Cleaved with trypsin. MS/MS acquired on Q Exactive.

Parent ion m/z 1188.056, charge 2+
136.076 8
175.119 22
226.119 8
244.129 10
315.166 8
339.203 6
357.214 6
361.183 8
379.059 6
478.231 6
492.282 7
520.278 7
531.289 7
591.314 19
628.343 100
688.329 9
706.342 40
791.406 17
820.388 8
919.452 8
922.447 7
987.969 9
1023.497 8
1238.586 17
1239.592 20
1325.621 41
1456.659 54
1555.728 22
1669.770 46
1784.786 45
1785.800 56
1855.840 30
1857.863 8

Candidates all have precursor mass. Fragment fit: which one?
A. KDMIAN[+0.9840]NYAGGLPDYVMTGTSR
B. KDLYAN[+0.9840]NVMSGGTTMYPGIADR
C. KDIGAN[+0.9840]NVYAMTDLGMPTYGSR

Option B. Totals of matched b and y ions: 3 for A, 21 for B and 3 for C.

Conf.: very likely, 95%
Identified fragments: 136.076 (imm Y) | 175.119 (y1) | 226.119 (b2-H2O) | 244.129 (b2) | 339.203 (b3-H2O) | 357.214 (b3) | 361.183 (y3) | 492.282 (a4) | 520.278 (b4) | 531.289 (y5) | 591.314 (b5) | 628.343 (y6) | 688.329 (b6-H2O) | 706.342 (b6) | 791.406 (y7) | 820.388 (b7) | 919.452 (b8) | 922.447 (y8) | 1023.497 (y9) | 1238.586 (y12) | 1239.592 (y12 13C) | 1325.621 (y13) | 1456.659 (y14) | 1555.728 (y15) | 1669.770 (y16) | 1784.786 (y17) | 1785.800 (y17 13C) | 1855.840 (y18)